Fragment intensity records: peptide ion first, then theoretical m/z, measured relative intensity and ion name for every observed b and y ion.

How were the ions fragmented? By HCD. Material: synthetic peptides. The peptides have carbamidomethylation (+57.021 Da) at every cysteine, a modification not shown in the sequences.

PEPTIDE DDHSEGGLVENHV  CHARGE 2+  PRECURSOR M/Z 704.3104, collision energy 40
1153.476 (27) "b11"; 1040.501 (60) "y10"
1039.433 (65) "b10"; 953.469 (13) "y9"
910.390 (108) "b9"; 824.426 (54) "y8"
811.322 (299) "b8"; 767.405 (17) "y7"
698.238 (428) "b7"; 641.216 (83) "b6"
597.299 (61) "y5"; 589.283 (16) "y11++"
584.195 (151) "b5"; 498.231 (152) "y4"
455.152 (348) "b4"; 369.188 (234) "y3"
368.120 (933) "b3"; 255.145 (1000) "y2"
231.061 (29) "b2"; 118.086 (13) "y1"

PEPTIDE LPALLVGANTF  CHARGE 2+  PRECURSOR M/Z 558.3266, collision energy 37
849.519 (65) "b9"; 735.476 (103) "b8"
664.439 (160) "b7"; 607.418 (131) "b6"
508.349 (334) "b5"; 395.265 (793) "b4"
282.181 (938) "b3"; 267.134 (252) "y2"
211.144 (214) "b2"; 166.086 (1000) "y1"

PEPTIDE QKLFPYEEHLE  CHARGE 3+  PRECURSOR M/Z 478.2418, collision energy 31
1063.473 (33) "y8"; 916.405 (396) "y7"
819.352 (595) "y6"; 656.289 (1000) "y5"
652.830 (18) "y10++"; 614.366 (55) "b5"
532.240 (38) "y8++"; 527.246 (341) "y4"
517.313 (262) "b4"; 458.706 (444) "y7++"
398.203 (575) "y3"; 370.245 (138) "b3"
307.687 (64) "b5++"; 261.145 (127) "y2"
259.160 (18) "b4++"; 257.161 (46) "b2"
148.060 (163) "y1"

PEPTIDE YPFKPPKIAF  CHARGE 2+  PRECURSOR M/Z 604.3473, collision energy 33
1044.624 (52) "y9"; 1042.608 (13) "b9"
971.571 (65) "b8"; 947.571 (160) "y8"
858.487 (46) "b7"; 800.503 (166) "y7"
672.408 (1000) "y6"; 633.340 (21) "b5"
575.355 (69) "y5"; 536.287 (108) "b4"
522.816 (375) "y9++"; 521.808 (120) "b9++"
486.289 (109) "b8++"; 478.302 (24) "y4"
474.289 (18) "y8++"; 429.747 (44) "b7++"
408.192 (85) "b3"; 400.755 (35) "y7++"
350.207 (14) "y3"; 336.708 (22) "y6++"
261.123 (233) "b2"; 237.123 (171) "y2"
166.086 (230) "y1"

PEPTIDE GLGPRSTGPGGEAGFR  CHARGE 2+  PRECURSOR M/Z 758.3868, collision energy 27
1341.655 (303) "b15"; 1194.586 (121) "b14"
1137.565 (151) "b13"; 1066.528 (1000) "b12"
1035.485 (345) "y11"; 948.453 (202) "y10"
847.406 (236) "y9"; 790.384 (230) "y8"
726.389 (233) "b8"; 673.334 (157) "y14++"
669.368 (75) "b7"; 644.823 (157) "y13++"
636.310 (395) "y6"; 597.797 (129) "b14++"
568.320 (91) "b6"; 481.288 (164) "b5"
450.246 (907) "y4"; 175.119 (625) "y1"

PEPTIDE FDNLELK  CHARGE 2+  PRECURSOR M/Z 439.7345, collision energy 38
731.393 (279) "y6"; 616.366 (162) "y5"
502.324 (139) "y4"; 389.239 (152) "y3"
260.197 (475) "y2"; 147.113 (1000) "y1"

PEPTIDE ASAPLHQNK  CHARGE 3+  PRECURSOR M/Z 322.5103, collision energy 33
736.410 (150) "y6"; 639.357 (216) "y5"
526.273 (686) "y4"; 389.214 (202) "y3"
368.709 (334) "y6++"; 320.182 (86) "y5++"
263.640 (115) "y4++"; 261.156 (128) "y2"
159.076 (283) "b2"; 147.113 (665) "y1"
131.081 (1000) "y2++"

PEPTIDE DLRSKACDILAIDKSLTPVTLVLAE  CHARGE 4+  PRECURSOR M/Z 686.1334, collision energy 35
1205.672 (29) "b22++"; 1172.609 (21) "b10"
1156.138 (142) "b21++"; 1099.596 (200) "b20++"
1059.525 (32) "b9"; 1049.072 (109) "b19++"
1036.071 (19) "y19++"; 951.012 (304) "b17++"
946.441 (36) "b8"; 900.488 (78) "b16++"
843.946 (28) "b15++"; 804.117 (15) "b22+++"
800.430 (35) "b14++"; 771.095 (156) "b21+++"
736.382 (122) "b13++"; 733.400 (680) "b20+++"
699.717 (304) "b19+++"; 678.869 (174) "b12++"
671.383 (36) "b6"; 666.694 (154) "b18+++"
634.344 (218) "b17+++"; 622.327 (263) "b11++"
600.661 (22) "b16+++"; 600.346 (34) "b5"
586.808 (259) "b10++"; 530.266 (269) "b9++"
473.724 (119) "b8++"; 472.251 (11) "b4"
431.250 (9) "y4"; 416.211 (25) "b7++"
332.182 (166) "y3"; 229.118 (62) "b2"
219.098 (967) "y2"; 148.060 (1000) "y1"

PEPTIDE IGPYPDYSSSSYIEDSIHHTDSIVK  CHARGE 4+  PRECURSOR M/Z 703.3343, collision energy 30
959.463 (276) "y17++"; 936.490 (207) "y8"
915.947 (201) "y16++"; 872.431 (381) "y15++"
828.915 (613) "y14++"; 806.372 (97) "b7"
799.431 (281) "y7"; 794.036 (113) "y21+++"
747.383 (1000) "y13++"; 690.841 (880) "y12++"
662.372 (124) "y6"; 643.309 (241) "b6"
626.320 (393) "y11++"; 498.591 (76) "y13+++"
468.749 (70) "y8++"; 431.229 (112) "b4"
246.181 (107) "y2"; 171.113 (77) "b2"
147.113 (402) "y1"

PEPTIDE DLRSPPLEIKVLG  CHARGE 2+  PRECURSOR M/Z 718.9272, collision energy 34
1149.663 (144) "b10"; 1021.568 (699) "b9"
965.603 (7) "y9"; 908.484 (1000) "b8"
779.441 (193) "b7"; 681.411 (161) "b12++"
666.357 (6) "b6"; 661.414 (31) "y12++"
624.869 (830) "b11++"; 575.335 (50) "b10++"
569.304 (24) "b5"; 529.371 (25) "y5"
511.287 (51) "b9++"; 472.251 (86) "b4"
454.745 (182) "b8++"; 416.287 (114) "y4"
390.224 (43) "b7++"; 385.219 (88) "b3"
333.682 (114) "b6++"; 288.192 (28) "y3"
229.118 (29) "b2"; 189.123 (68) "y2"

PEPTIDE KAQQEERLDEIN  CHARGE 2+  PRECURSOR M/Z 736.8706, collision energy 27
1344.639 (52) "y11"; 1340.680 (12) "b11"
1273.602 (43) "y10"; 1227.596 (47) "b10"
1145.543 (68) "y9"; 1098.554 (49) "b9"
1017.485 (52) "y8"; 983.527 (21) "b8"
888.442 (63) "y7"; 870.443 (26) "b7"
759.400 (38) "y6"; 714.342 (36) "b6"
672.823 (15) "y11++"; 670.844 (1000) "b11++"
637.305 (31) "y10++"; 614.302 (591) "b10++"
603.298 (9) "y5"; 585.299 (43) "b5"
549.781 (230) "b9++"; 492.267 (15) "b8++"
490.214 (9) "y4"; 456.257 (11) "b4"
435.725 (7) "b7++"; 375.187 (30) "y3"
328.198 (55) "b3"; 246.145 (65) "y2"
200.139 (59) "b2"; 133.061 (97) "y1"